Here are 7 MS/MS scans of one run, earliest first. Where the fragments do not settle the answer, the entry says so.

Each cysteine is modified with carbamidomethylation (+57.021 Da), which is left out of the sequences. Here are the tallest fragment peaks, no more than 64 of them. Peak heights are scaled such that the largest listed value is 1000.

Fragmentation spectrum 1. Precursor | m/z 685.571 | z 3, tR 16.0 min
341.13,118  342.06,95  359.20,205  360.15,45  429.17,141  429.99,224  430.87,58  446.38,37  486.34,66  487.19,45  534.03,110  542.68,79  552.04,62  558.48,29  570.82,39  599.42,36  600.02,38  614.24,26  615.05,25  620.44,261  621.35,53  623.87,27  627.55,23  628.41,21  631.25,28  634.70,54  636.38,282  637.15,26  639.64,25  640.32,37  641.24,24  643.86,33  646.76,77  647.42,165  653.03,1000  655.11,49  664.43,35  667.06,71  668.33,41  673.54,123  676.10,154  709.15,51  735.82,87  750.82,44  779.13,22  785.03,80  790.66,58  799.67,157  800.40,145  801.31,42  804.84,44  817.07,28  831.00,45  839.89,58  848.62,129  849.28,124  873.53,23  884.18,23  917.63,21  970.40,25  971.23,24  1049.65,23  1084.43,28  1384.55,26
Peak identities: 359.20 (y3); 486.34 (y8^2+); 429.17 (b4); 1084.43 (b9); 542.68 (b9^2+); 785.03 (b13^2+); 341.13 (y3-H2O); 634.70 (b11-H3PO4^2+); 735.82 (b13-H3PO4^2+); 799.67 (b14-H3PO4^2+); 534.03 (b9-H2O^2+ or b9-NH3^2+); 848.62 (b15-H3PO4^2+ or b14^2+); 653.03 (precursor-H3PO4^3+); 360.15 (y3 isotope)
Rank 1: SGRQES[Phospho]DEDS[Phospho]DSDQPSR
Chance of being right: 30%
Alternative assignments: SGRQES[Phospho]DEDSDS[Phospho]DQPSR, 30%; S[Phospho]GRQESDEDS[Phospho]DSDQPSR, 20%; S[Phospho]GRQESDEDSDS[Phospho]DQPSR, 15%
Protein: RNA polymerase-associated protein CTR9 homolog (Ctr9, Q62018)
Species: Mus musculus

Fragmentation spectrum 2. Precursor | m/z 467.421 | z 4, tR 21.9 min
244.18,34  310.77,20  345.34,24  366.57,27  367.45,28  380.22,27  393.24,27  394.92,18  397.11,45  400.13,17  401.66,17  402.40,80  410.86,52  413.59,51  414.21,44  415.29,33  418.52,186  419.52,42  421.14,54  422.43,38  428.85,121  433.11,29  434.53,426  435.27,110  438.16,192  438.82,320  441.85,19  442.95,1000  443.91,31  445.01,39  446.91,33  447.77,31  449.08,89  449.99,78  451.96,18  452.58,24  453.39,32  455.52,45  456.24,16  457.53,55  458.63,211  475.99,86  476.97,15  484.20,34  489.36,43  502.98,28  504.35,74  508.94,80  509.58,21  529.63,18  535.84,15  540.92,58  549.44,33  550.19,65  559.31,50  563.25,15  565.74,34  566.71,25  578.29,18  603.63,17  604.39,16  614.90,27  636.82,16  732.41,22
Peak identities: no ion series assigned
Rank 1: no confident match

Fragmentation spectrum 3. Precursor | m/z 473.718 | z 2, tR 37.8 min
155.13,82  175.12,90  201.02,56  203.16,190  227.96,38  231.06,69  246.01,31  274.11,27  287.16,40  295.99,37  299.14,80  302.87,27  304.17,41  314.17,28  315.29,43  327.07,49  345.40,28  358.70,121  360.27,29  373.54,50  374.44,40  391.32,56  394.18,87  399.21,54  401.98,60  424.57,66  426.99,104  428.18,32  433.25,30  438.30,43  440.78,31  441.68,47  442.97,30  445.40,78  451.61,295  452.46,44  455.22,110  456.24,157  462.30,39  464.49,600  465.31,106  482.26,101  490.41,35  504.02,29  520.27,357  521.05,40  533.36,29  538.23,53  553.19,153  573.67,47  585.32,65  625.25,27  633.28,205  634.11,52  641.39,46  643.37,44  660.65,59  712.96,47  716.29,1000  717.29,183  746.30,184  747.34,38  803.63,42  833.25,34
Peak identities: 175.12 (y1); 482.26 (y3); 553.19 (y4); 716.29 (y5); 358.70 (y5^2+); 231.06 (b2); 394.18 (b3); 203.16 (a2); 464.49 (precursor-H2O^2+); 717.29 (y5 isotope)
Rank 1: VMYAFCR
Chance of being right: 70%

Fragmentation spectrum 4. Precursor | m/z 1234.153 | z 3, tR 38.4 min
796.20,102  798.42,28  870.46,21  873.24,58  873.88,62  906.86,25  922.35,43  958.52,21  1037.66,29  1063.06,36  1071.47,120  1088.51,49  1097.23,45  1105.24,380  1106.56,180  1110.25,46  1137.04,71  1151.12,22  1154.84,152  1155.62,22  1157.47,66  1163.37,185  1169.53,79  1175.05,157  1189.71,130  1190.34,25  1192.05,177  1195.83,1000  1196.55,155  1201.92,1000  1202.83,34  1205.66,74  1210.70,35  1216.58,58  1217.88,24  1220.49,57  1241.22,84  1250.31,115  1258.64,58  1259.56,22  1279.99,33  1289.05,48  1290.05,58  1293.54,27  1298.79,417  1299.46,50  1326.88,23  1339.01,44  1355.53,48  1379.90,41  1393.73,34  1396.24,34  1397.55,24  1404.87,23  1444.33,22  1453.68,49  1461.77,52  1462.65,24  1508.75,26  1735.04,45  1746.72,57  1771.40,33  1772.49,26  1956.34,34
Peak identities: 796.20 (y7); 1105.24 (y10); 1220.49 (y11); 1071.47 (y20^2+); 1771.40 (b16); 1097.23 (b20^2+); 1241.22 (b23^2+); 1298.79 (b24^2+); 1110.25 (b11-H3PO4); 1196.55 (b22-H2O^2+); 1192.05 (b23-H3PO4^2+); 1154.84 (y21^2+ or b21^2+); 1189.71 (y22-H2O^2+ or y22-NH3^2+); 1201.92 (precursor-H3PO4^3+); 1772.49 (b16 isotope)
Rank 1: S[Phospho]QGCHPESSSAPSS[Phospho]PDALHTDTADPVLGCSEESK
Chance of being right: 25%
Alternative assignments: S[Phospho]QGCHPESSSAPS[Phospho]SPDALHTDTADPVLGCSEESK, 10%; SQGCHPES[Phospho]SSAPSS[Phospho]PDALHTDTADPVLGCSEESK, 10%; SQGCHPESS[Phospho]SAPSS[Phospho]PDALHTDTADPVLGCSEESK, 5%

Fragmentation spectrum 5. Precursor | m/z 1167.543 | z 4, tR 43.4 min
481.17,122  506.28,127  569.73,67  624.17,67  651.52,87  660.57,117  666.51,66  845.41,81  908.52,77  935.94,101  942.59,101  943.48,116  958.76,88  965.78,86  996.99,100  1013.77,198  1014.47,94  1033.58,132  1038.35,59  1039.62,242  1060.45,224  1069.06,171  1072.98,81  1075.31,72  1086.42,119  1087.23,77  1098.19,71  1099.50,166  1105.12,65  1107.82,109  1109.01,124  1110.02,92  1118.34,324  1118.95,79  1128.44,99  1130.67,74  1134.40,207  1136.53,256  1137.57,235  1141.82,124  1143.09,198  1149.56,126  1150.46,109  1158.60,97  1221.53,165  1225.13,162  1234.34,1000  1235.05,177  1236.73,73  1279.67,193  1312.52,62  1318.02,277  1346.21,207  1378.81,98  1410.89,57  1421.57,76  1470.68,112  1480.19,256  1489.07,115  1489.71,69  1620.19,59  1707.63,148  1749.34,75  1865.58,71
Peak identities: no ion series assigned
Rank 1: no confident match

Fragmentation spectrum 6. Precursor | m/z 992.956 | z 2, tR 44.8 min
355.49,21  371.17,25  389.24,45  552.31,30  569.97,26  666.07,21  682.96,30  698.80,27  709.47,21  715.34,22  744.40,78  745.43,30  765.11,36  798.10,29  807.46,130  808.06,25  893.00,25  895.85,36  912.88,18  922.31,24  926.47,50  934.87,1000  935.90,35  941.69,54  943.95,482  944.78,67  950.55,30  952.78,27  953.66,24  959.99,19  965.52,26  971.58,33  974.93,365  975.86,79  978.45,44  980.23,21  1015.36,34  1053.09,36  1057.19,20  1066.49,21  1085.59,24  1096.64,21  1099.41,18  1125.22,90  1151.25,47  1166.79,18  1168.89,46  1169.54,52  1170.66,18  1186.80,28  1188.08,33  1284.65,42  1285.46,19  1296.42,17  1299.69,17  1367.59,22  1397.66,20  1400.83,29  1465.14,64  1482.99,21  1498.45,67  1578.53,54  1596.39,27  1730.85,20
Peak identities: 389.24 (y3); 744.40 (y6); 1169.54 (y9); 1284.65 (y10); 807.46 (y13^2+); 371.17 (y3-H2O); 1299.69 (y11-H3PO4); 965.52 (b8-H2O); 1578.53 (b13-H2O); 943.95 (precursor-H3PO4^2+); 745.43 (y6 isotope); 1170.66 (y9 isotope); 1285.46 (y10 isotope)
Rank 1: EIESEIDS[Phospho]EEELINKK
Chance of being right: 90%
PTMs: phosphorylation on S8
Bond coverage: 5 of 15
Protein: DNA replication licensing factor MCM6 (Mcm6, P97311)
Species: Mus musculus
Order not shown by the fragments: E1-E3, S4-I6, S8-E10, E11-I13, N14-K16

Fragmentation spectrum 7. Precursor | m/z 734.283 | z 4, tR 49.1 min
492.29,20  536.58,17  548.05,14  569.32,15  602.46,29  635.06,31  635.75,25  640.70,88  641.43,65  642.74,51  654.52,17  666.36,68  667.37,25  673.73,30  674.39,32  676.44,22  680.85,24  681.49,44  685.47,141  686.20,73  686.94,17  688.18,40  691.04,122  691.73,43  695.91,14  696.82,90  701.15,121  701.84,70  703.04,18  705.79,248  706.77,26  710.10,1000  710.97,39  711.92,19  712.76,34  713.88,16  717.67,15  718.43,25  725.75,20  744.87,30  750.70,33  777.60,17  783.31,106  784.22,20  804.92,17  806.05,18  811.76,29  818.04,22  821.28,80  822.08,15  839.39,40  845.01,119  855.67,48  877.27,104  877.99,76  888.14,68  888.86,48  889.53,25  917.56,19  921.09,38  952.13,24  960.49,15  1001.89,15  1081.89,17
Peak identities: no ion series assigned
Rank 1: no peptide assigned

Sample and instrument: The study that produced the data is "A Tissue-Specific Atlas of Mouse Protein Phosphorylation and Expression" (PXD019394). This one is from Mus musculus. Experimental condition: run type: fraction series; material: testis; extract: phosphopeptides, SCX-IMAC enrichment; fraction: 8. Proteins were digested with trypsin. Instrument = LTQ Orbitrap; fragmentation = CID. Fragment masses are of low resolution, good to about 0.5 m/z.